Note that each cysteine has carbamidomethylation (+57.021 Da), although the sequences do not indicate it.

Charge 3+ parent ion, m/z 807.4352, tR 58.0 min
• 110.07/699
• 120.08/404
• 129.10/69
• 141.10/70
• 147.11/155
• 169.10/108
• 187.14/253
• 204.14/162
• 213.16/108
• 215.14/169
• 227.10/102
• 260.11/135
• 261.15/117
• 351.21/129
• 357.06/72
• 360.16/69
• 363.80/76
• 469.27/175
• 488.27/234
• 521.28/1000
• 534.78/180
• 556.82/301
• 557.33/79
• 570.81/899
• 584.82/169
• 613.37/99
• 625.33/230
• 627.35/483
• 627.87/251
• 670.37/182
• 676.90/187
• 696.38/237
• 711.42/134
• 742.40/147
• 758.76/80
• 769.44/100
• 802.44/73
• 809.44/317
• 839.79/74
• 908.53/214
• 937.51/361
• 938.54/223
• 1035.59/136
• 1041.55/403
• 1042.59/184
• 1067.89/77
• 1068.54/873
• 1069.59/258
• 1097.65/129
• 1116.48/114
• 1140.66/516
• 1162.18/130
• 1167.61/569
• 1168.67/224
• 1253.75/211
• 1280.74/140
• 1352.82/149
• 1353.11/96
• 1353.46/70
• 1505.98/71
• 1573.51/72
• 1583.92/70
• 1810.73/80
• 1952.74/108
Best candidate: PENFRLLGNVLVCVLAHHFGK
ID confidence: 0.99
Modified residues: only the fixed ones; Chemical formula: C111H174N32O27S; Monoisotopic mass: 2419.2947 Da; Precursor error: -4.5 ppm; Order taken from the database: P1-E2, N3-N9, C13-V14, L15-H17
Fragment matches:
• 110.07/699 = imm. H
• 120.08/404 = imm. F
• 129.10/69 = y_1-H2O
• 141.10/70 = n/a
• 147.11/155 = y_1
• 169.10/108 = n/a
• 187.14/253 = n/a
• 204.14/162 = y_2
• 213.16/108 = VL internal
• 215.14/169 = n/a
• 227.10/102 = b_2
• 260.11/135 = VC internal
• 261.15/117 = n/a
• 351.21/129 = y_3
• 357.06/72 = n/a
• 360.16/69 = n/a
• 363.80/76 = n/a
• 469.27/175 = n/a
• 488.27/234 = y_4
• 521.28/1000 = b_9++
• 534.78/180 = y_9++
• 556.82/301 = n/a
• 557.33/79 = n/a
• 570.81/899 = b_10++
• 584.82/169 = n/a
• 613.37/99 = n/a
• 625.33/230 = n/a
• 627.35/483 = b_11++
• 627.87/251 = n/a
• 670.37/182 = n/a
• 676.90/187 = n/a
• 696.38/237 = n/a
• 711.42/134 = n/a
• 742.40/147 = n/a
• 758.76/80 = n/a
• 769.44/100 = n/a
• 802.44/73 = n/a
• 809.44/317 = y_7
• 839.79/74 = n/a
• 908.53/214 = n/a
• 937.51/361 = n/a
• 938.54/223 = n/a
• 1035.59/136 = n/a
• 1041.55/403 = b_9
• 1042.59/184 = n/a
• 1067.89/77 = n/a
• 1068.54/873 = y_9
• 1069.59/258 = n/a
• 1097.65/129 = n/a
• 1116.48/114 = n/a
• 1140.66/516 = n/a
• 1162.18/130 = n/a
• 1167.61/569 = y_10
• 1168.67/224 = n/a
• 1253.75/211 = n/a
• 1280.74/140 = n/a
• 1352.82/149 = n/a
• 1353.11/96 = n/a
• 1353.46/70 = n/a
• 1505.98/71 = n/a
• 1573.51/72 = n/a
• 1583.92/70 = n/a
• 1810.73/80 = n/a
• 1952.74/108 = n/a

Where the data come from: The biological source of the sample is Homo sapiens. Spectra were acquired by HCD fragmentation.